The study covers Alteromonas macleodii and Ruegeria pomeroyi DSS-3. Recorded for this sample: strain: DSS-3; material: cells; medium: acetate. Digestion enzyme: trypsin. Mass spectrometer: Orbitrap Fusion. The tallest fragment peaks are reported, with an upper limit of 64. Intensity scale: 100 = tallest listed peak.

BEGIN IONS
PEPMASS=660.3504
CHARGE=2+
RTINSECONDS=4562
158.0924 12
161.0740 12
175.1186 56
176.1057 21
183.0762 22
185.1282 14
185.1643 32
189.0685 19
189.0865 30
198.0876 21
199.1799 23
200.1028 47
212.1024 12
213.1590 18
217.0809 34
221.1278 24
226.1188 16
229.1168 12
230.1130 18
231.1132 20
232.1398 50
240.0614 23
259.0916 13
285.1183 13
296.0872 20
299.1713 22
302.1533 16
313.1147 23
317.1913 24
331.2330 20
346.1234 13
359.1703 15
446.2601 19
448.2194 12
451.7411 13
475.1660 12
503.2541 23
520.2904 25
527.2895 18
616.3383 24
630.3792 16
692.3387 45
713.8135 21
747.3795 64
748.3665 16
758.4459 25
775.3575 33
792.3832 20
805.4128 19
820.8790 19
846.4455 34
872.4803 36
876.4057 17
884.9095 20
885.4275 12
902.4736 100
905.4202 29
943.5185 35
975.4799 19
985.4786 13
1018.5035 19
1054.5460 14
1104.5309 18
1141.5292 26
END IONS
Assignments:
- 331.2330: y3 +ALK
- 446.2601: y4 +D
- 630.3792: y6 +AL
- 758.4459: y8 +GA
- 872.4803: y9 +N
- 943.5185: y10 +A
- 448.2194: b4
- 1054.5460: y11-NH3
- 527.2895: y11-H2O²⁺
- 231.1132: b2-H2O
- 359.1703: b3-H2O
- 221.1278: a2
Suggested sequence: FTQANGAALDALK, 99%
Molecular formula: C58H94N16O19
Theoretical neutral mass: 1318.6881 Da
Matched intensity: 17%
Cleavages seen: 6 of 12
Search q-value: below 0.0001
Species: Ruegeria pomeroyi
Residues whose order the peaks leave open: F1-Q3, G6-A7, A8-L9, A11-K13
Probably co-isolated: SEEEVMLADAAR (2+), giving y1 175.1186, b2 217.0809, y3 317.1913, b3 346.1234, b4 475.1660, y5 503.2541, y6 616.3383, y7 747.3795, y8 846.4455, y10 1104.5309